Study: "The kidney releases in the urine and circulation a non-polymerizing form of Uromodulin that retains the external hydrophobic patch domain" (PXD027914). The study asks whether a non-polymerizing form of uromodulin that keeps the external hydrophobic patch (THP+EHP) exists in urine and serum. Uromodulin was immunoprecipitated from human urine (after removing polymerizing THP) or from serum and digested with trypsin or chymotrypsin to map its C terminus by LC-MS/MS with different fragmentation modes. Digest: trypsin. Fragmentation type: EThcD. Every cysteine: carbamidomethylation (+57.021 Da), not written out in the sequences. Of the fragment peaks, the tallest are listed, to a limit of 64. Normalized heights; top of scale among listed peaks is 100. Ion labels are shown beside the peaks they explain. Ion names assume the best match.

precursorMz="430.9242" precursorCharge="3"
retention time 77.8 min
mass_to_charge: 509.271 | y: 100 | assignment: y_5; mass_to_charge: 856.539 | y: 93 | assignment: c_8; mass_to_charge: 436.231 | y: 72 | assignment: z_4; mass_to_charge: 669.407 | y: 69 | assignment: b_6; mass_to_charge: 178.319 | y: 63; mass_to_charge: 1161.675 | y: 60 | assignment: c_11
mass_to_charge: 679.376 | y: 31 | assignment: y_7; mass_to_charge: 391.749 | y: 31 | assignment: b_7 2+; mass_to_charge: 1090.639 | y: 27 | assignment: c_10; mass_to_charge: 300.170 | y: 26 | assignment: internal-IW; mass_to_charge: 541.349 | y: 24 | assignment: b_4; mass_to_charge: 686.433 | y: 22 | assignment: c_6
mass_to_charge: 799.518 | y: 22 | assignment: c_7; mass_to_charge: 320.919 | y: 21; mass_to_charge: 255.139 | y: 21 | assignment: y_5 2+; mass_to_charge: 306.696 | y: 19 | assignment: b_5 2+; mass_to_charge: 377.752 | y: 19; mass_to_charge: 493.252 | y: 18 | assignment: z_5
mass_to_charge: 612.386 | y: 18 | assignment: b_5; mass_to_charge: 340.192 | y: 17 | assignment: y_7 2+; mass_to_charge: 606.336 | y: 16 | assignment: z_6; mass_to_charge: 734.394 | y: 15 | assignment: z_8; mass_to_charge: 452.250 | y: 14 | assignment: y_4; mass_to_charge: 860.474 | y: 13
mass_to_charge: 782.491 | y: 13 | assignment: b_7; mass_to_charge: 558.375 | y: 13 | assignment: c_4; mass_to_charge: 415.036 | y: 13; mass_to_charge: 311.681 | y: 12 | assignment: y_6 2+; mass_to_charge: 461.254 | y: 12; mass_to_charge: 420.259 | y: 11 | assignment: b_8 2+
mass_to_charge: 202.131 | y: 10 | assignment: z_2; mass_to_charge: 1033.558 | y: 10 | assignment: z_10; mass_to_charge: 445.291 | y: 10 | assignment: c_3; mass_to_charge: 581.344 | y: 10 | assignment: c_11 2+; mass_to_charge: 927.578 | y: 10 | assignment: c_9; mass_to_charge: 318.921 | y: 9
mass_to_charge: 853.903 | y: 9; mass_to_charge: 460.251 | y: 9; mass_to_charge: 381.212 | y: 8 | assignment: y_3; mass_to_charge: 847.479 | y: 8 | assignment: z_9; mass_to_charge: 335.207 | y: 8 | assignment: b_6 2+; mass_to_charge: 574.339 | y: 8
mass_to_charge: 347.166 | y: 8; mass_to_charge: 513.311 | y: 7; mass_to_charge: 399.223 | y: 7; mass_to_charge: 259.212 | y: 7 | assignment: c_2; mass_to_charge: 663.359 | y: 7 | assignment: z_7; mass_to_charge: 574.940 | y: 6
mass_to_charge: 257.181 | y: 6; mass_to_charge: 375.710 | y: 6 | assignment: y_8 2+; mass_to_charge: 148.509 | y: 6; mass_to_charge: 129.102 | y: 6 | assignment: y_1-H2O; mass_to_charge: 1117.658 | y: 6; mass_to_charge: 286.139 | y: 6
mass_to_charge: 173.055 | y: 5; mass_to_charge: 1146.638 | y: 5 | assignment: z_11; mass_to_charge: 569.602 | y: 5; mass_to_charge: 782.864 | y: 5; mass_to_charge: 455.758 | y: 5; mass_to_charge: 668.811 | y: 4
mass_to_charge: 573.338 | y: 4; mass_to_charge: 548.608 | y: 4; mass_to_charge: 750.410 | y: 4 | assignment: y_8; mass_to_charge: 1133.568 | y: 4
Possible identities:
  KIWLAGLGAYAK, probability 99%
Calculated monoisotopic mass: 1289.7496 Da
Share of listed intensity explained: 77%
Backbone bonds with an ion: 11 of 11
Observed mass: 1289.751 Da